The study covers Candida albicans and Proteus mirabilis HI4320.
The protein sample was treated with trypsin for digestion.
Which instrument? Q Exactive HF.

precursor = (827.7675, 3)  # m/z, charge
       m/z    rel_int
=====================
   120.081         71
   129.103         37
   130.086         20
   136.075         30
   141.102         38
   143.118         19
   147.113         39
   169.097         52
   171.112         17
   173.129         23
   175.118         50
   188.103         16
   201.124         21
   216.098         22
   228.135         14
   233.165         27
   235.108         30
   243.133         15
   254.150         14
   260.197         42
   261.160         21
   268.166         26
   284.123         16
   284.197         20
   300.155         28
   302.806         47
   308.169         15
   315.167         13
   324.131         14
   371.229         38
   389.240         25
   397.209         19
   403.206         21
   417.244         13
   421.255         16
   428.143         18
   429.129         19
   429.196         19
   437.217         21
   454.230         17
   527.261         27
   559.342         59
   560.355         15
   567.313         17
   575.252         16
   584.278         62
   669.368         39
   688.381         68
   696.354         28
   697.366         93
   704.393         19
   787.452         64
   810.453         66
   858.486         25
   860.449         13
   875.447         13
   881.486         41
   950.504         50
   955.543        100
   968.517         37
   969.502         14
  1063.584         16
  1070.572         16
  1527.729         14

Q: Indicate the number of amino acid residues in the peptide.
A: 23 residues in total.

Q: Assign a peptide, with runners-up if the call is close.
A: FLEHGIIASLNTDDPAVEGIELK
P(correct): 0.99
Runners-up: none close

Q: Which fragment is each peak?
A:
mz,ion
120.081,imm(F)
129.103,y1-H2O
130.086,y1-NH3
141.102,int. PA-CO
143.118,int. GI-CO
147.113,y1
169.097,int. PA
171.112,int. GI
173.129,int. SL-CO
188.103,int. NT-CO
201.124,int. SL
216.098,int. NT
228.135,int. LN
233.165,a2
243.133,int. LE
260.197,y2
261.160,b2
268.166,int. PAV
284.123,int. DPA
284.197,int. GII
300.155,int. AVE
308.169,int. HGI
315.167,int. SLN
324.131,int. EHG
371.229,y3-H2O
389.240,y3
397.209,int. PAVE
421.255,int. HGII
429.196,int. EGIE
437.217,int. LEHG
454.230,int. PAVEG
527.261,b4
559.342,y5
567.313,int. PAVEGI
584.278,b5
669.368,a6
688.381,y6
697.366,b6
787.452,y7
810.453,b7
858.486,y8
881.486,b8
950.504,b9-H2O
955.543,y9
968.517,b9
969.502,y19-NH3^2
1063.584,b10-H2O
1070.572,y10

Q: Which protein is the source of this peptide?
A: Adenosine deaminase (add, B4EVZ1, Proteus mirabilis), residues 266 to 288.

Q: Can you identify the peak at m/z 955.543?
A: The signal at m/z 955.543 corresponds to y9, namely the last 9 residues (PAVEGIELK), charge 1+.